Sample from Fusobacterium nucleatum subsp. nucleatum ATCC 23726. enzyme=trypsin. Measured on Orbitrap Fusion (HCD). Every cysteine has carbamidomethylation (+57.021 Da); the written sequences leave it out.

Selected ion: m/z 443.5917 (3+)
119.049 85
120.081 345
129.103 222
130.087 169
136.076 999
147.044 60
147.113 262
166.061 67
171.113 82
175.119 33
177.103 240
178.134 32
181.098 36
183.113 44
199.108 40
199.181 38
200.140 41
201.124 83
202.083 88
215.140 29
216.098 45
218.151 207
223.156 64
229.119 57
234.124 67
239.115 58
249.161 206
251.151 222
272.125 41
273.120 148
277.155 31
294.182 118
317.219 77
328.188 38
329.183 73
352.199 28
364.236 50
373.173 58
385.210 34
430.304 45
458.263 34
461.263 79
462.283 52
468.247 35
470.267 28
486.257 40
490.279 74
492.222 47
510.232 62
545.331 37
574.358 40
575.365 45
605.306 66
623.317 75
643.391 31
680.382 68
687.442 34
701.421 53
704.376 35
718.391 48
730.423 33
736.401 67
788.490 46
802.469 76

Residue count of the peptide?
A total of 12 residues.

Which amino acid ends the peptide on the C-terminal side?
Residue: lysine (K).

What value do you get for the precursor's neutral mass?
Computed: 1327.753 Da. Method: (m/z − 1.00728) × 3.

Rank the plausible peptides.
{"YILHTGVDLVAK": "99%"}

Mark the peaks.
  129.103 y1-H2O
  130.087 y1-NH3
  136.076 immonium Y
  147.113 y1
  171.113 int VA
  200.140 y2-H2O
  201.124 y2-NH3
  218.151 y2
  223.156 int LH-CO
  229.119 int DL
  239.115 int HT
  249.161 a2
  251.151 int LH
  272.125 int GVD
  277.155 b2
  317.219 y3
  328.188 int VDL
  352.199 int LHT
  364.236 int ILH
  373.173 int TGVD
  385.210 int GVDL
  430.304 y4
  461.263 y9-H2O(2+)
  470.267 y9(2+)
  545.331 y5
  701.421 y7
  802.469 y8

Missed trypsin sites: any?
Count: 0.

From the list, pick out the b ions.
b2.